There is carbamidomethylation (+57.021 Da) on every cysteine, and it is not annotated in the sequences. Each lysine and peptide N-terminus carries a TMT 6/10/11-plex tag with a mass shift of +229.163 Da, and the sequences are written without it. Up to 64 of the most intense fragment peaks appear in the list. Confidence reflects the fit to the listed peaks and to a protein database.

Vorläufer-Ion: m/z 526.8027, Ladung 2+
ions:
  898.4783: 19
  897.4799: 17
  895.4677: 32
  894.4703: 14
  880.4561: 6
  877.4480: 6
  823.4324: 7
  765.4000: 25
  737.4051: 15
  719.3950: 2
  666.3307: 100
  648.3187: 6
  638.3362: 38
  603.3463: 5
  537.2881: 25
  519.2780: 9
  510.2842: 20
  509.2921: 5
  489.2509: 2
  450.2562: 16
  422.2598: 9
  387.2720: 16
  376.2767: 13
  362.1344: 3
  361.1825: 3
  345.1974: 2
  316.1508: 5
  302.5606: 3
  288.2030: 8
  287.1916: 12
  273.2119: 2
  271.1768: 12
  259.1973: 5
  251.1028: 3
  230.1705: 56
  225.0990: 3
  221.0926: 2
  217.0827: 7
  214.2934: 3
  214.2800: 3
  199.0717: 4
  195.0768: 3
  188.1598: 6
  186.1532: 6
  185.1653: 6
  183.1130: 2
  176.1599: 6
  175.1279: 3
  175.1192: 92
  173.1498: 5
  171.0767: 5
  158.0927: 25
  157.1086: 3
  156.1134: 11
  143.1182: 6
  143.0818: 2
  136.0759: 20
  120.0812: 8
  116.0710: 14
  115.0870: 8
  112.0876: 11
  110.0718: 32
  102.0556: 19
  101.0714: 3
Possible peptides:
* GYSEVLR: confident, 99%
Modifications: only the fixed ones
Intensity explained: 66%
From protein: Protein phosphatase 1 regulatory subunit 12B (Ppp1r12b, Q8BG95)
Protein positions: 228-234
Species: Mus musculus
Precursor neutral mass: 1051.591 Da
Residues whose order the peaks leave open: none
Peak annotations: 102.0556 Imm-E | 112.0876 Imm-R-NH3 | 136.0759 Imm-Y | 157.1086 y1-H2O | 158.0927 y1-NH3 | 175.1192 y1 | 199.0717 int. SE-H2O | 217.0827 int. SE | 230.1705 cleaved tag | 251.1028 int. YS | 259.1973 a1 | 271.1768 y2-NH3 | 287.1916 b1 | 288.2030 y2 | 316.1508 int. SEV | 387.2720 y3 | 422.2598 a2 | 450.2562 b2 | 509.2921 a3 | 519.2780 b3-H2O | 537.2881 b3 | 603.3463 y5 | 638.3362 a4 | 648.3187 b4-H2O | 666.3307 b4 | 737.4051 a5 | 765.4000 b5

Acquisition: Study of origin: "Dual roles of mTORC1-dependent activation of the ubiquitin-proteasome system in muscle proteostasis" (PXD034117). Organism of origin: Mus musculus. The sample: material: skeletal muscle. Protein cleavage by trypsin. The measurements were made on Q Exactive HF.